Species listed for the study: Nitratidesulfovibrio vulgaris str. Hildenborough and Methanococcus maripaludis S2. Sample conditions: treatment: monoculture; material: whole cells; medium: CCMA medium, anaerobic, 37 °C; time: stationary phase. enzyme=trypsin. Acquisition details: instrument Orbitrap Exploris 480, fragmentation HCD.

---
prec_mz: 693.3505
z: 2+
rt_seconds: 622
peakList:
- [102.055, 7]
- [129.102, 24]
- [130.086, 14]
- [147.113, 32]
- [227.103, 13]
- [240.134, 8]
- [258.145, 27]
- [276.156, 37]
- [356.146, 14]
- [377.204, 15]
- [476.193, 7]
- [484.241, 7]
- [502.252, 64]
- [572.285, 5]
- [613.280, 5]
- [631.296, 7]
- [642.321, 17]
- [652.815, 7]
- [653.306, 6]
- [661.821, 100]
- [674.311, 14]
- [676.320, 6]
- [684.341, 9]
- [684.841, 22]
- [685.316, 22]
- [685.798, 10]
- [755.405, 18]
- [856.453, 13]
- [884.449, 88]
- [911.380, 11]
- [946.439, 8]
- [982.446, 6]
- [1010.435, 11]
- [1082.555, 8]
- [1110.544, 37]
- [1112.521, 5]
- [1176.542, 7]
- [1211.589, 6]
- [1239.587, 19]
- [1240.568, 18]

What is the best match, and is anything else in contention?
IERNEIEPEEK
Assignment confidence: 0.99
Alternatives: none found

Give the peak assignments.
884.449  b7+
502.252  y4+
1110.544  b9+
276.156  y2+
147.113  y1+
258.145  y2-H2O+
129.102  y1-H2O+
684.841  p-NH3++
1239.587  b10+
755.405  b6+
642.321  b5+
130.086  y1-NH3+
356.146  int EPE
856.453  a7+
227.103  int EP
684.341  p-H2O++
1082.555  a9+
102.055  immonium E
631.296  y5+
484.241  y4-H2O+
1211.589  a10+
572.285  y9++
613.280  y5-H2O+

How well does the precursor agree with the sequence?
m/z (calc) = 693.3490; error = +2.2 ppm.

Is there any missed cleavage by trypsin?
Missed cleavage count: 1; located after R3.

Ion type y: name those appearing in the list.
y1, y2, y4, y5 and y9.

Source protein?
Conserved hypothetical archaeal protein (MMP1646, Q6LWR1, Methanococcus maripaludis), residues 106 to 116.